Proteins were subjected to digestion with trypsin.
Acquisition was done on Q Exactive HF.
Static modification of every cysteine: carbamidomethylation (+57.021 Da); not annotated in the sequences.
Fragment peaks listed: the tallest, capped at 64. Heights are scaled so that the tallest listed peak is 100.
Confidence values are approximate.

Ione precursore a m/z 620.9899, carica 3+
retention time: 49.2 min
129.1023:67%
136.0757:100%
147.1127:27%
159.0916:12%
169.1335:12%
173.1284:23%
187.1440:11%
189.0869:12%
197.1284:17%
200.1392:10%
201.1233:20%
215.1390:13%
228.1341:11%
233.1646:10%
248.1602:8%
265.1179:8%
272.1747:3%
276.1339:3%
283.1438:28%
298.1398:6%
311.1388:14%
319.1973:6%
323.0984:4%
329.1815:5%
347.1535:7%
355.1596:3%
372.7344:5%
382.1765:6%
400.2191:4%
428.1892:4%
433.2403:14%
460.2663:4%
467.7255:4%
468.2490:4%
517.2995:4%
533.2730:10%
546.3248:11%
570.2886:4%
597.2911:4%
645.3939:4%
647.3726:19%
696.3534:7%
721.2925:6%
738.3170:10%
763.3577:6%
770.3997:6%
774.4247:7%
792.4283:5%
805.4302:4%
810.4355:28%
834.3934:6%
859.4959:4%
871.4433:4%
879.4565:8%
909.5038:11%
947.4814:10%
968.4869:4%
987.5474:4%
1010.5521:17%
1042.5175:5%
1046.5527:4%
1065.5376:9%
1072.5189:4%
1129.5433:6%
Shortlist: {"YFAQNNITVYTINATK": "99%"}
Modified residues: none | Chemical formula: C85H129N21O26 | Calculated monoisotopic mass: 1859.9418 Da | Precursor error: +3.3 ppm | Cleavages seen: 12 of 15 | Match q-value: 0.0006 | Precursor neutral mass: 1859.948 Da | Residues the ladder does not order: Y1-F2, Q4-N6
Identified fragments: imm(Y) (136.0757), y1-H2O (129.1023), y7 (810.4355), a2 (283.1438), y1 (147.1127), internal TV-CO (173.1284), internal TV (201.1233), y6 (647.3726), internal IT-H2O (197.1284), y9 (1010.5521), b2 (311.1388), y4 (433.2403), internal IT (215.1390), internal IT-CO (187.1440), y5 (546.3248), y8 (909.5038), internal NI (228.1341), internal NI-CO (200.1392), b6 (738.3170), y2 (248.1602), internal YT (265.1179), b3 (382.1765), b6-NH3 (721.2925), y3 (319.1973), y7-H2O (792.4283), internal NIT (329.1815), internal AQNN (428.1892), internal TINA (400.2191)